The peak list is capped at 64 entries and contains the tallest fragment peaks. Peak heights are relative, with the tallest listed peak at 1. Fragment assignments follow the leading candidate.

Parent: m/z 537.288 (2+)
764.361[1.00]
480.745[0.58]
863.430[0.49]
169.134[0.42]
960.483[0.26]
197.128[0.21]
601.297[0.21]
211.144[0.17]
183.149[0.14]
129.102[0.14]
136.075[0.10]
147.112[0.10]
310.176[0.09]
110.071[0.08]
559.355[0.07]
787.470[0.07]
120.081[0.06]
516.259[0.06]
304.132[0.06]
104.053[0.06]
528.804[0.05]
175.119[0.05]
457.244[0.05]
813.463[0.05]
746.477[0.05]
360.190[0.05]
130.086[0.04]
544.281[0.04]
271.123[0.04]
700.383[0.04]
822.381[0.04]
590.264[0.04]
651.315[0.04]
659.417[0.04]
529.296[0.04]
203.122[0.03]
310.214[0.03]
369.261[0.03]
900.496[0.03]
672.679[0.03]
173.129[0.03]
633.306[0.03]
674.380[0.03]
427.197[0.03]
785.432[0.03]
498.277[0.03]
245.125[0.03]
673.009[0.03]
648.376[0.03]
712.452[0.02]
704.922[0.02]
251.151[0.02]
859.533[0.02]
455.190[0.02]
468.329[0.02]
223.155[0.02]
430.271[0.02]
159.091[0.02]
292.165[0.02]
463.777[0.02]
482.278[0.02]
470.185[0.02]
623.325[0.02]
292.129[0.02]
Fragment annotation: 764.361 is y6, 480.745 is y8++, 863.430 is y7, 169.134 is int PV-CO, 960.483 is y8, 197.128 is int PV, 601.297 is y5, 211.144 is b2, 183.149 is a2, 129.102 is y1-H2O, 136.075 is imm. Y, 147.112 is y1, 310.176 is y2, 120.081 is imm. F, 457.244 is y3, 360.190 is int PVY, 130.086 is y1-NH3, 544.281 is y4, 651.315 is int PVYGSF, 310.214 is b3, 455.190 is int YGSF, 292.165 is y2-H2O, 292.129 is int GSF
Ranked matches:
* LPVYGSFYK (prob. 99%)
Modified residues: none
Elemental formula: C54H76N10O13
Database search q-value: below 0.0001
Measured neutral mass: 1072.561 Da
Order not shown by the fragments: none

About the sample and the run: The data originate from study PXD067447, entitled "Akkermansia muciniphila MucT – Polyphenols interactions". The sample derives from Akkermansia muciniphila ATCC BAA-835. Sample conditions: strain: MucT (ATCC BAA-835); material: cells; medium: basal medium; treatment: vehicle control; time: 12 h. Proteins were proteolysed with trypsin. Acquired on Orbitrap Exploris 480 with HCD.